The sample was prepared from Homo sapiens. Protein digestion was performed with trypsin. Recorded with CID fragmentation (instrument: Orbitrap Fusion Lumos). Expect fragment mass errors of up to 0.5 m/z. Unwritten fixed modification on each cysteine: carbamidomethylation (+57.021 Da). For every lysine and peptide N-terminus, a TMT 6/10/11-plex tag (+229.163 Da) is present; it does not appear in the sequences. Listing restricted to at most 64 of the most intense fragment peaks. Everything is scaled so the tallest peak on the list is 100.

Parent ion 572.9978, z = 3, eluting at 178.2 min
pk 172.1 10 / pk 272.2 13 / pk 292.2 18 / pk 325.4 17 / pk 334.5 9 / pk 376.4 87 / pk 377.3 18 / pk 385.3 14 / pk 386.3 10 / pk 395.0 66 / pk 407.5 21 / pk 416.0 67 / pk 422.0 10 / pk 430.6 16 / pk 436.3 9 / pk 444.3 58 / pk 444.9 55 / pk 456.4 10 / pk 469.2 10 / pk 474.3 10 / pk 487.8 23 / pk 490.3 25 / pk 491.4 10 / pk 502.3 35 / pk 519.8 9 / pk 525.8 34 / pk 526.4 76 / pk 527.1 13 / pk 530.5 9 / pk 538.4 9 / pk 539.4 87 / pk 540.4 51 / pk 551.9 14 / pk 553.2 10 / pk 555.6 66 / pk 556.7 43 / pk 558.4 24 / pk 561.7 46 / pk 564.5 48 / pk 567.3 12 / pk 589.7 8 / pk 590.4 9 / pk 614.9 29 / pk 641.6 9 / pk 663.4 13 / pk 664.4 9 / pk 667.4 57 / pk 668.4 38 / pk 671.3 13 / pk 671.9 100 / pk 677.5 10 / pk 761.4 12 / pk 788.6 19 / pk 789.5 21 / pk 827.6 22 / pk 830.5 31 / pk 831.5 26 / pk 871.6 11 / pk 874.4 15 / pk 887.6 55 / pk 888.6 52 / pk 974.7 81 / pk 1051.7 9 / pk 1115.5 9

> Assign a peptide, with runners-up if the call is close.
LLANM(ox)VYQYK
Confidence: 0.99

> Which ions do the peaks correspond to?
* 334.5 = y3²⁺
* 376.4 = y1
* 377.3 = y1 M+1
* 395.0 = b5²⁺
* 416.0 = y4²⁺
* 444.3 = b6²⁺
* 456.4 = b2
* 525.8 = b7²⁺
* 539.4 = y2
* 567.3 = p-H2O³⁺
* 641.6 = b4
* 667.4 = y3
* 671.3 = b9²⁺
* 788.6 = b5
* 830.5 = y4
* 887.6 = b6